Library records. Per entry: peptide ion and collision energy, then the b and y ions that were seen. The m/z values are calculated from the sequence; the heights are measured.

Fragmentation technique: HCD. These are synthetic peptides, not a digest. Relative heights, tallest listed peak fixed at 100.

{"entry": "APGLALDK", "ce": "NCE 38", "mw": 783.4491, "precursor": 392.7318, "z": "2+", "peak_mz": [147.11, 169.10, 226.12, 262.14, 339.20, 357.21, 375.22, 446.26, 559.34, 616.37], "i": [100, 30, 17, 49, 35, 23, 29, 30, 14, 61], "ann": ["y(1)", "b(2)", "b(3)", "y(2)", "b(4)", "y(7)(2+)", "y(3)", "y(4)", "y(5)", "y(6)"]}

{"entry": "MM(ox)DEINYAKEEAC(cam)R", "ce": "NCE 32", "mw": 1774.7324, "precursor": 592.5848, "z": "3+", "peak_mz": [175.12, 279.08, 335.15, 394.11, 396.69, 406.19, 432.21, 513.74, 523.15, 535.23, 570.76, 627.30, 636.24, 664.27, 691.82, 749.34, 792.37, 822.85, 863.40, 1026.47, 1140.51, 1253.59], "i": [15, 20, 7, 9, 16, 22, 8, 14, 11, 40, 35, 32, 5, 82, 23, 100, 65, 47, 55, 27, 38, 6], "ann": ["y(1)", "b(2)", "y(2)", "b(3)", "y(6)(2+)", "y(3)", "y(7)(2+)", "y(8)(2+)", "b(4)", "y(4)", "y(9)(2+)", "y(10)(2+)", "b(5)", "y(5)", "y(11)(2+)", "y(12)(2+)", "y(6)", "y(13)(2+)", "y(7)", "y(8)", "y(9)", "y(10)"]}

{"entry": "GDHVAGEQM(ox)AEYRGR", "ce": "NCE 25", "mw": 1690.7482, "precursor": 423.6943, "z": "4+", "peak_mz": [173.06, 175.12, 232.14, 240.61, 269.12, 276.16, 300.14, 310.11, 333.65, 340.68, 342.83, 376.20, 397.68, 409.18, 449.71, 471.19, 480.22, 506.71, 513.74, 537.24, 551.30, 578.26, 606.77, 642.29, 666.28, 794.34], "i": [1, 1, 1, 3, 3, 22, 2, 20, 12, 14, 9, 85, 7, 22, 100, 4, 25, 1, 41, 26, 1, 5, 6, 1, 23, 5], "ann": ["b(2)", "y(1)", "y(2)", "b(5)(2+)", "b(6)(2+)", "y(4)(2+)", "y(7)(3+)", "b(3)", "b(7)(2+)", "y(5)(2+)", "y(8)(3+)", "y(6)(2+)", "b(8)(2+)", "b(4)", "y(7)(2+)", "b(9)(2+)", "b(5)", "b(10)(2+)", "y(8)(2+)", "b(6)", "y(4)", "y(9)(2+)", "y(10)(2+)", "y(11)(2+)", "b(7)", "b(8)"]}

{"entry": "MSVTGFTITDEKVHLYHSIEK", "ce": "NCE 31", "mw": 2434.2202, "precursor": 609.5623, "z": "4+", "peak_mz": [147.11, 219.08, 276.16, 476.27, 571.31, 608.31, 613.33, 654.01, 691.88, 706.70, 724.33, 749.39, 776.39, 799.91, 830.42, 856.45, 889.48, 906.98, 980.51, 1009.02, 1026.54, 1059.55], "i": [38, 25, 9, 19, 13, 6, 26, 6, 23, 13, 7, 26, 27, 100, 7, 38, 17, 33, 14, 20, 14, 22], "ann": ["y(1)", "b(2)", "y(2)", "y(4)", "y(14)(3+)", "b(16)(3+)", "y(5)", "y(16)(3+)", "y(11)(2+)", "y(18)(3+)", "b(7)", "y(12)(2+)", "y(6)", "y(13)(2+)", "b(15)(2+)", "y(14)(2+)", "y(7)", "y(15)(2+)", "y(16)(2+)", "y(17)(2+)", "y(8)", "y(18)(2+)"]}

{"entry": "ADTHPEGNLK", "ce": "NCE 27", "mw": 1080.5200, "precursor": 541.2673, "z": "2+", "peak_mz": [147.11, 187.07, 260.20, 329.18, 397.71, 425.18, 431.26, 448.24, 505.75, 651.27, 657.36, 822.34, 935.42], "i": [18, 5, 4, 3, 26, 39, 5, 79, 11, 8, 100, 11, 14], "ann": ["y(1)", "b(2)", "y(2)", "y(6)(2+)", "y(7)(2+)", "b(4)", "y(4)", "y(8)(2+)", "y(9)(2+)", "b(6)", "y(6)", "b(8)", "b(9)"]}

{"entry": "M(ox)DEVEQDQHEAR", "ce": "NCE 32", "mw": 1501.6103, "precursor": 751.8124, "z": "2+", "peak_mz": [175.12, 246.16, 263.07, 375.20, 392.11, 442.20, 491.18, 506.73, 512.26, 556.26, 620.22, 620.78, 640.32, 678.29, 748.28, 755.34, 863.31, 883.40, 1012.44, 1111.51, 1128.43, 1240.56, 1257.47, 1328.51, 1355.58], "i": [13, 30, 55, 23, 75, 4, 19, 8, 22, 11, 8, 17, 39, 7, 2, 38, 4, 52, 100, 44, 3, 13, 5, 2, 8], "ann": ["y(1)", "y(2)", "b(2)", "y(3)", "b(3)", "y(7)(2+)", "b(4)", "y(8)(2+)", "y(4)", "y(9)(2+)", "b(5)", "y(10)(2+)", "y(5)", "y(11)(2+)", "b(6)", "y(6)", "b(7)", "y(7)", "y(8)", "y(9)", "b(9)", "y(10)", "b(10)", "b(11)", "y(11)"]}